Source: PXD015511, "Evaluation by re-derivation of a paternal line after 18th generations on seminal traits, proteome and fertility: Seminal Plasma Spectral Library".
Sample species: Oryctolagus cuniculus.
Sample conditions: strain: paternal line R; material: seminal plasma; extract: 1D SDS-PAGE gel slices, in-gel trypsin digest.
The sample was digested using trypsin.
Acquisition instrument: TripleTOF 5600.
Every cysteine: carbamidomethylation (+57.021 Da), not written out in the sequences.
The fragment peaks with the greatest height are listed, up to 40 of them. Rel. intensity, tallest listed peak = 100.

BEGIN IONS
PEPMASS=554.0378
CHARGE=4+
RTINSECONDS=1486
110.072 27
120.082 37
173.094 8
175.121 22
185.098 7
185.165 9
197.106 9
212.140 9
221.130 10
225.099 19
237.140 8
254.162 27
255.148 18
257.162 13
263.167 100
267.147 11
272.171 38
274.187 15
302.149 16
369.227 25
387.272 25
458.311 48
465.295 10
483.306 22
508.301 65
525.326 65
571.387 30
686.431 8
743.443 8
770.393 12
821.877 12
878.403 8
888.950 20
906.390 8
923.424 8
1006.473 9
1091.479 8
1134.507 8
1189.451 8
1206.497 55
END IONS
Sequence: VISHPSYREEGSQGDIALVR (strong)
Modifications: none
Formula: C95H153N29O32
Bond coverage: 8 of 19
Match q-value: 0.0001
Protein match: Serine protease 8 (PRSS8, G1SH91)
Location: 120-139
Protein's organism: Oryctolagus cuniculus
Precursor neutral mass: 2212.122 Da
Order taken from the database: V1-H4, P5-Q13
What each peak is: 175.121: y1, 274.187: y2, 387.272: y3, 458.311: y4, 571.387: y5, 686.431: y6, 743.443: y7, 888.950: y16^2, 821.877: b15^2, 257.162: y2-17, 185.165: a2, 110.072: immonium H